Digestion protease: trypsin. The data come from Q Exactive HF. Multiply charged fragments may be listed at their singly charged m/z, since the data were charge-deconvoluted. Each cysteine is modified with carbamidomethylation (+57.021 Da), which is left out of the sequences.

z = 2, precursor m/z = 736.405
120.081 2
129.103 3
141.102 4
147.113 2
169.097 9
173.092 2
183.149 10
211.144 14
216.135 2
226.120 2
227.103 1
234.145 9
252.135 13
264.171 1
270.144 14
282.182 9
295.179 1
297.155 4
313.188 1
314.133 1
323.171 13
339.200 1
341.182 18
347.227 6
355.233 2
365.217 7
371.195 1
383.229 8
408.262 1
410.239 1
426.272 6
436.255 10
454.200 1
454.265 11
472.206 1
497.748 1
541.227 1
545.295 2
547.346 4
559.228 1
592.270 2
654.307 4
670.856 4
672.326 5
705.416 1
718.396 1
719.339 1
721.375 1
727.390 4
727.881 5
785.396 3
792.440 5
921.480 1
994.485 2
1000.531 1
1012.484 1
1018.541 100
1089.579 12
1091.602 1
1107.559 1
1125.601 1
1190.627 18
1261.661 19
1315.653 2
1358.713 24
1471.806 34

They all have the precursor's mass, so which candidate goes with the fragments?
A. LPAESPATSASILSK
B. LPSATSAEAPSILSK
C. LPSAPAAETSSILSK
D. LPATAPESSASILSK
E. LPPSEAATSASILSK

Choice D, LPATAPESSASILSK. Matched b and y ions by option: 12 for A, 9 for B, 9 for C, 18 for D and 10 for E.

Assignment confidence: 0.99
Interpreted peaks: 129.10 -> y1-H2O, 141.10 -> int PA-CO, 147.11 -> y1, 169.10 -> int PA, 173.09 -> int AT, 183.15 -> a2, 211.14 -> b2, 216.14 -> y2-H2O, 227.10 -> int PE, 234.15 -> y2, 252.14 -> int PAT-H2O, 264.17 -> b3-H2O, 270.14 -> int PAT, 282.18 -> b3, 314.13 -> int PES, 341.18 -> int PATA, 347.23 -> y3, 355.23 -> a4, 365.22 -> b4-H2O, 383.23 -> b4, 426.27 -> a5, 436.26 -> b5-H2O, 454.27 -> b5, 472.21 -> int PESSA, 545.30 -> y11(2+), 547.35 -> y5, 670.86 -> y14-H2O(2+), 705.42 -> y7, 727.39 -> precursor-H2O(2+), 727.88 -> precursor-NH3(2+), 792.44 -> y8, 921.48 -> y9, 994.49 -> b11-H2O, 1000.53 -> y10-H2O, 1012.48 -> b11, 1018.54 -> y10, 1089.58 -> y11, 1107.56 -> b12-H2O, 1190.63 -> y12, 1261.66 -> y13, 1358.71 -> y14, 1471.81 -> precursor